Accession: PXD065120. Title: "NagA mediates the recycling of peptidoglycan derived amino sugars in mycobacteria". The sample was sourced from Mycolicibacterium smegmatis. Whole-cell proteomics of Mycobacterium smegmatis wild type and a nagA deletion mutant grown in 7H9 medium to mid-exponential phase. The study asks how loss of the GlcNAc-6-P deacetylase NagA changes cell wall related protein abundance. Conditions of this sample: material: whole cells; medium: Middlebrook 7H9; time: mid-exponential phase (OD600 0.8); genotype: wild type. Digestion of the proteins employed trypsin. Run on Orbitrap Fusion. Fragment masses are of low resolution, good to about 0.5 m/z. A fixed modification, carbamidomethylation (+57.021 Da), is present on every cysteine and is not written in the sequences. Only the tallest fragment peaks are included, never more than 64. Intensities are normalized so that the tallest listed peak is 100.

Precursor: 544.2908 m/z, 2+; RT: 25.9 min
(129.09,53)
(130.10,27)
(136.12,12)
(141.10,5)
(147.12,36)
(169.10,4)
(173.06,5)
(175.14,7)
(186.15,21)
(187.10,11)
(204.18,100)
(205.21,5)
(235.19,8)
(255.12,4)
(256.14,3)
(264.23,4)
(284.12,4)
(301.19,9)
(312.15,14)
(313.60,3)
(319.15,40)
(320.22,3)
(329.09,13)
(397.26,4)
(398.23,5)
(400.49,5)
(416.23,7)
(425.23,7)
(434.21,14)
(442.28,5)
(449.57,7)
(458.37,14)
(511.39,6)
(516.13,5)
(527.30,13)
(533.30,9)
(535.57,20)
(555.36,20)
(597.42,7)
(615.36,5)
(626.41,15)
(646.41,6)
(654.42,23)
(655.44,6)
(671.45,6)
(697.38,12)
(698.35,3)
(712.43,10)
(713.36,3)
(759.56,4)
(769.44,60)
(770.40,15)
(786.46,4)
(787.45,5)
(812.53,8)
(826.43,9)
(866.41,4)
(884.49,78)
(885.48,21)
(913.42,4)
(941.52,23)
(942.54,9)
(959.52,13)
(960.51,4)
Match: GDRLLVDDGK - 99%
Formula: C45H78N14O17
Theoretical neutral mass: 1086.5669 Da
Share of listed intensity explained: 73%
Bond coverage: 8 of 9
From protein: Pyruvate kinase (pyk, I7GAS3)
Location: 119-128
Organism: Mycolicibacterium smegmatis
Residues whose order the peaks leave open: G1-D2
Ion assignments:
ion	m/z
y2	204.18
b8	884.49
b7	769.44
y1-H2O	129.09
y3	319.15
y1	147.12
b9	941.52
b6	654.42
y2-H2O	186.15
b8 13C	885.48
prec-H2O²⁺	535.57
b5	555.36
b7 13C	770.40
a6	626.41
b3-NH3	312.15
y8²⁺	458.37
y4	434.21
b3	329.09
b9 13C	942.54
a3 or y3-H2O	301.19
y5	533.30
b4-NH3	425.23
y4-H2O	416.23
y6	646.41
b6 13C	655.44
b2	173.06
b4	442.28
y7	759.56
b8-H2O	866.41